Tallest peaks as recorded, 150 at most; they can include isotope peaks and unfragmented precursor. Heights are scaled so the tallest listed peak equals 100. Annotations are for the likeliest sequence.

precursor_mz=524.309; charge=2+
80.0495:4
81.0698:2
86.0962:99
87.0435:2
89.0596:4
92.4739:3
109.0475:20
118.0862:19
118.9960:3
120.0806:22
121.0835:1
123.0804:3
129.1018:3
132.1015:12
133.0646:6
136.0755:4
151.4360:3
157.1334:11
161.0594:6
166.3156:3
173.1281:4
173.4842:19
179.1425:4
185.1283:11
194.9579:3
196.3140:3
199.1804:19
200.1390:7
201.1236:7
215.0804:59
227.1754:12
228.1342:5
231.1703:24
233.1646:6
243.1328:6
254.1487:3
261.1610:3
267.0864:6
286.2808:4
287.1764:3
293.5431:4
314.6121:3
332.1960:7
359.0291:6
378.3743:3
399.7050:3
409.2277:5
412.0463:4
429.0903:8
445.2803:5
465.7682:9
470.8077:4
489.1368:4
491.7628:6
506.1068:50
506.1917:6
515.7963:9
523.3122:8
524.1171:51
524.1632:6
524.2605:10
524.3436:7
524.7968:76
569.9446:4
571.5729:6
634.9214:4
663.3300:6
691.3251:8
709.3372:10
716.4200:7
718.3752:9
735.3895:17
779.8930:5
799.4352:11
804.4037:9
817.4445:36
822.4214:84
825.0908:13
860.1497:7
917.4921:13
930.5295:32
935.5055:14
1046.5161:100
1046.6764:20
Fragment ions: y1 +V (118.0862), y2 +L (231.1703), y7 (716.4200), b2 +AL (185.1283), b3 +F (332.1960), b4 +I (445.2803), b7 +GDT (718.3752), b8 +V (817.4445), b9 +L (930.5295), b8-H2O (799.4352), a2 (157.1334), p-NH3²⁺ (515.7963), immonium L/I (86.0962), immonium F (120.0806), immonium F isotope (121.0835)
Best hit: ALFIGDTVLV, almost certain
Modifications: none; Theoretical neutral mass: 1046.6012 Da; Matched intensity: 26%; Bond coverage: 6 of 9; Protein's organism: Homo sapiens

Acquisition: Species of origin: Homo sapiens. Experimental condition: run type: fraction series; strain: SK-N-MC expressing HLA-A*02:01; material: cells; health: Ewing sarcoma; treatment: untreated; extract: HLA class I peptides (bb7.2 immunoprecipitation); fraction: 10. No protease was added before measurement. The mass spectrometer used for acquisition was Orbitrap Fusion.